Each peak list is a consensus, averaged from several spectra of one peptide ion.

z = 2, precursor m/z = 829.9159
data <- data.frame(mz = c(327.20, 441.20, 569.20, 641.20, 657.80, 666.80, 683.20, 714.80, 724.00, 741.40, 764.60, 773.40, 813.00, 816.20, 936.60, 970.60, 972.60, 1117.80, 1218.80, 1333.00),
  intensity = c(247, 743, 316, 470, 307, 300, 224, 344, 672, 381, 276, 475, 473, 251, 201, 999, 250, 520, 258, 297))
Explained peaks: 569.20 -> y4, 741.40 -> y6, 970.60 -> y8, 1117.80 -> y9, 1333.00 -> y11, 666.80 -> y11 2+, 327.20 -> b3, 441.20 -> y3 or b4, 1218.80 -> y10 or b11
Candidate sequences:
* NVINTFTQTAQHER, probability 0.99
Monoisotopic mass: 1657.8172 Da
Backbone bonds with an ion: 5 of 13

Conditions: Sample species: Danio rerio. Dissociation method: CID. Fragment m/z values are accurate only to about 0.5.